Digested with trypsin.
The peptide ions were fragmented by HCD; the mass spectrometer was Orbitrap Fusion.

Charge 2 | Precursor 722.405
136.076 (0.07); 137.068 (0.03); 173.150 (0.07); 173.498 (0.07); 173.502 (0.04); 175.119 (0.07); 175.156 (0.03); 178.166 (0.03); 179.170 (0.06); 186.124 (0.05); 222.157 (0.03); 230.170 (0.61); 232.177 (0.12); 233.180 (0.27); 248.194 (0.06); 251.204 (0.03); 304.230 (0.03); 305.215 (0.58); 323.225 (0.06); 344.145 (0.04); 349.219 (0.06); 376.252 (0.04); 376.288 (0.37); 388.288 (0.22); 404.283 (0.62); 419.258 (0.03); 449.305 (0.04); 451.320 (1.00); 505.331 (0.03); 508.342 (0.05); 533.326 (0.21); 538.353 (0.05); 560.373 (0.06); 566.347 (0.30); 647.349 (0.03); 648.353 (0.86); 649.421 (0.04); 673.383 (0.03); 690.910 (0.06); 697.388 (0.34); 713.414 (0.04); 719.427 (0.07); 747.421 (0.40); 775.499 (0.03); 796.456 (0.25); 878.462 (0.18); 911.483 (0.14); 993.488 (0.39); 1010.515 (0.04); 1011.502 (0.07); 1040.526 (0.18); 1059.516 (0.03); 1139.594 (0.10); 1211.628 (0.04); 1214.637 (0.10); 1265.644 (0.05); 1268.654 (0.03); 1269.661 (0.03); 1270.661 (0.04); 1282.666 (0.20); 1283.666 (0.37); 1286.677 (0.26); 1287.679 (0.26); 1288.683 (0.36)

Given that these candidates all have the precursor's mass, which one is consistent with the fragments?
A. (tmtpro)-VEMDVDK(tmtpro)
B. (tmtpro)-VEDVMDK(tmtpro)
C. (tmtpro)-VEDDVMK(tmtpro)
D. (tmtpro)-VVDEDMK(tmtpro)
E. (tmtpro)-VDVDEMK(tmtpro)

Best fit: B
b and y ions matched in the spectrum: 8 for A, 12 for B, 8 for C, 6 for D and 4 for E.

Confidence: 99%
Assignments: 305.215 -> cleaved tag, 344.145 -> int(EDV), 376.288 -> a1, 404.283 -> b1, 451.320 -> y1, 505.331 -> a2, 533.326 -> b2, 566.347 -> y2, 648.353 -> b3, 697.388 -> y3, 719.427 -> a4, 747.421 -> b4, 796.456 -> y4, 878.462 -> b5, 911.483 -> y5, 993.488 -> b6, 1040.526 -> y6